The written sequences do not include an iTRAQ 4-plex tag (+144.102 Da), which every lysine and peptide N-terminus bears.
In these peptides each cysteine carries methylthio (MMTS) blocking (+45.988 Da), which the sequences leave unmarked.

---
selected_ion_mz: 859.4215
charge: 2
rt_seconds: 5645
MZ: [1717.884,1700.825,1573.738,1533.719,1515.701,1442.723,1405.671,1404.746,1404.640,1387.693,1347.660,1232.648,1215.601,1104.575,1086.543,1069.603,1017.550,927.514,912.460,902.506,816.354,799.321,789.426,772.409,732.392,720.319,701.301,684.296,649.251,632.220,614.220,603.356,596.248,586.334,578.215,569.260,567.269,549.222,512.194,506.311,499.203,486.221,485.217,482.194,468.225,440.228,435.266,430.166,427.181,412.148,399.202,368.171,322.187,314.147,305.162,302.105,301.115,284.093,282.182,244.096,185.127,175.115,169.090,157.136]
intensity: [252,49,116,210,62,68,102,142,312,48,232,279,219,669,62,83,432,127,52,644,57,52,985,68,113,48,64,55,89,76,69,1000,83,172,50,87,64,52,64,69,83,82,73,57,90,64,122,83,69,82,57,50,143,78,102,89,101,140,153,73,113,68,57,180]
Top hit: MEEDAAGFIQAHVR
Estimated confidence: low
Precursor neutral mass: 1716.828 Da
Labelled peaks: 649.25 [b4], 927.51 [y8], 1069.60 [y10], 1442.72 [y13]

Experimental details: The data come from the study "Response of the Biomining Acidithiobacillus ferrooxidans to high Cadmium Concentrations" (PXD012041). Taxonomy: Acidithiobacillus ferrooxidans ATCC 53993. Sample conditions: strain: ATCC 53993; material: cells; itraq mix: control (114), adapted to 100 mM CdSO4 (115), 60 min shock in 75 mM CdSO4 (116). The peptides result from digestion with trypsin. The instrument in this experiment was TripleTOF 5600.